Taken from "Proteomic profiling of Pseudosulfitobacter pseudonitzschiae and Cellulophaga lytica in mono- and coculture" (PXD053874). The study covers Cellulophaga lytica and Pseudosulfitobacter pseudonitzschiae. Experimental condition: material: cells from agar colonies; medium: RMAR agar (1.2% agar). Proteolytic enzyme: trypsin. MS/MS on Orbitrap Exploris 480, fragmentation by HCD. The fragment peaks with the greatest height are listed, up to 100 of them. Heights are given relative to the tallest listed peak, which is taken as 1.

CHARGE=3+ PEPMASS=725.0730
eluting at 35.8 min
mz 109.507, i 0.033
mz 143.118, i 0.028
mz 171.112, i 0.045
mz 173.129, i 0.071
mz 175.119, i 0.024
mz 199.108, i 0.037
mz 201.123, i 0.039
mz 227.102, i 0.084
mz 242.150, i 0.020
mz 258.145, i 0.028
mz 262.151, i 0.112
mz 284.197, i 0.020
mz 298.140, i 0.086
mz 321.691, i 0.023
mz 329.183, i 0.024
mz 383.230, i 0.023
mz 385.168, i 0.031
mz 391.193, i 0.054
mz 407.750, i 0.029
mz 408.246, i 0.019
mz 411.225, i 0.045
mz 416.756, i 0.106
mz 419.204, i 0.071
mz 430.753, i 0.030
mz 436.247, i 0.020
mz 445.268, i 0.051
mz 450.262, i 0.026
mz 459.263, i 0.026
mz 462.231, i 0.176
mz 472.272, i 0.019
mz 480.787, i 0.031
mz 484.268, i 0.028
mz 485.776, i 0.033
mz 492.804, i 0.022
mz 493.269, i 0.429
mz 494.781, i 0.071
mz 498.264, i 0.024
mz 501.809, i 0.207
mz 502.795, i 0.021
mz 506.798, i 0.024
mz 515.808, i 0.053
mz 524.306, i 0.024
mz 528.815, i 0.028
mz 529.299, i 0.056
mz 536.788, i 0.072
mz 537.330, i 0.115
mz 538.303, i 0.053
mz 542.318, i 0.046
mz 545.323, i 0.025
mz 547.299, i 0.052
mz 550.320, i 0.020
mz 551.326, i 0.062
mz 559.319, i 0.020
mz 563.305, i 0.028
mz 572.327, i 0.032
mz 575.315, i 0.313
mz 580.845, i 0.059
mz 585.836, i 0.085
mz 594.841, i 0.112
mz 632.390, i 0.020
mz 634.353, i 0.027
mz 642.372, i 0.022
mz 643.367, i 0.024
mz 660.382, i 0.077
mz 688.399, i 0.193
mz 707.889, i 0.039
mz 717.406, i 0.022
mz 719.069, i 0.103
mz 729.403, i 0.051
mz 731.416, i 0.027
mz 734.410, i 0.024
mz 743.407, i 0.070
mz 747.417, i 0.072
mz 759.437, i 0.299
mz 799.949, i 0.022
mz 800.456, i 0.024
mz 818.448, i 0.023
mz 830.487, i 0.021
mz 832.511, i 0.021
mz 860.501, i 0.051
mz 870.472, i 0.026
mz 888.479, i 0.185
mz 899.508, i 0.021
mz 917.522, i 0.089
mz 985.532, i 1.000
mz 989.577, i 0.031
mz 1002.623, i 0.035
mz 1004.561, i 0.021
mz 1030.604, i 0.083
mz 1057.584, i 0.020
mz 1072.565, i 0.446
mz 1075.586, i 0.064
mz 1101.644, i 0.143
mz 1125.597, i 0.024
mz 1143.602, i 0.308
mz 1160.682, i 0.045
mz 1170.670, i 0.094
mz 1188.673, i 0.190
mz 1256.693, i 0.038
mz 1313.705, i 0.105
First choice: RFDKISIGLASPEAILAESR
Conf.: secure
Alternative assignments: none in contention
Modified residues: none
Mass error: +3.2 ppm
Bond coverage: 17 of 19
Source protein: DNA-directed RNA polymerase subunit beta' (rpoC, F0RA29)
Position in protein: 12-31
Precursor neutral mass: 2172.197 Da
Stretches of unproven order: R1-D3
Peak annotations:
IG-CO internal: 143.118
IG internal: 171.112
IS-CO internal: 173.129
y1: 175.119
PE-CO internal: 199.108
IS internal: 201.123
PE internal: 227.102
GLA internal: 242.150
SIG internal: 258.145
y2: 262.151
IGL internal: 284.197
PEA internal: 298.140
b5-H2O^2: 321.691
GLAS internal: 329.183
y3: 391.193
PEAI internal: 411.225
b3: 419.204
b7^2: 430.753
b8-H2O^2: 450.262
b8^2: 459.263
y4: 462.231
y9-H2O^2: 484.268
y9^2: 493.269
b9-H2O^2: 506.798
b9^2: 515.808
PEAIL internal: 524.306
y10^2: 536.788
b10-H2O^2: 542.318
b4: 547.299
b10^2: 551.326
y11-H2O^2: 563.305
y5: 575.315
b11-H2O^2: 585.836
b11^2: 594.841
a5: 632.390
b5-H2O: 642.372
b12^2: 643.367
b5: 660.382
y6: 688.399
b13^2: 707.889
prec-H2O^3: 719.069
b6-H2O: 729.403
b14^2: 743.407
b6: 747.417
y7: 759.437
b15^2: 799.949
b15^2 M+1: 800.456
b7: 860.501
y8-H2O: 870.472
y8: 888.479
b8-H2O: 899.508
b8: 917.522
y9: 985.532
b9: 1030.604
y10: 1072.565
b10: 1101.644
y11-H2O: 1125.597
y11: 1143.602
a11: 1160.682
b11-H2O: 1170.670
b11: 1188.673
y12: 1256.693
y13: 1313.705